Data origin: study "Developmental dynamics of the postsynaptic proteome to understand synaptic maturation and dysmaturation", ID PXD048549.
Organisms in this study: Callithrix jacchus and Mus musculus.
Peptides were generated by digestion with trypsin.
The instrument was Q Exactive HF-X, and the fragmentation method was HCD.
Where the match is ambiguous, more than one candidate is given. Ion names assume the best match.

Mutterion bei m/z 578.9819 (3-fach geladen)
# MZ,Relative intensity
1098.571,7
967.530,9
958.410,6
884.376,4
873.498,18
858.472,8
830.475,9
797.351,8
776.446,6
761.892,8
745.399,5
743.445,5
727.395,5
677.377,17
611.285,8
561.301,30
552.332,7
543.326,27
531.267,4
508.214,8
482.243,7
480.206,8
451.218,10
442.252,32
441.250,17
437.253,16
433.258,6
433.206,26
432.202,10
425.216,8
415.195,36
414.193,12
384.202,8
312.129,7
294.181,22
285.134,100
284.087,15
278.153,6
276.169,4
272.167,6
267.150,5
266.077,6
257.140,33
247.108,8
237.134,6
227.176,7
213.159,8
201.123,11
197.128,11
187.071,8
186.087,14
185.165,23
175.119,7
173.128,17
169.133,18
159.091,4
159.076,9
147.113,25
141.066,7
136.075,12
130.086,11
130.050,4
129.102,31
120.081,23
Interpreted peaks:
ion	m/z
y(1)	175.119
a(2)	185.165
b(2)	213.159
y(5)^2	272.167
y(2)	276.169
b(10)-H2O^2	531.267
y(5)	543.326
y(7)	743.445
y(14)^2	761.892
y(8)	830.475
y(9)	967.530
y(10)	1098.571
Hits:
#1 VLSSHLMHSSLPGLTR - 90%
Chemical formula: C75H127N23O22S | Error: -0.5 ppm | Intensity explained: 14% | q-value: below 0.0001 | Stretches of unproven order: V1-L2, S3-L6, S10-L11, P12-L14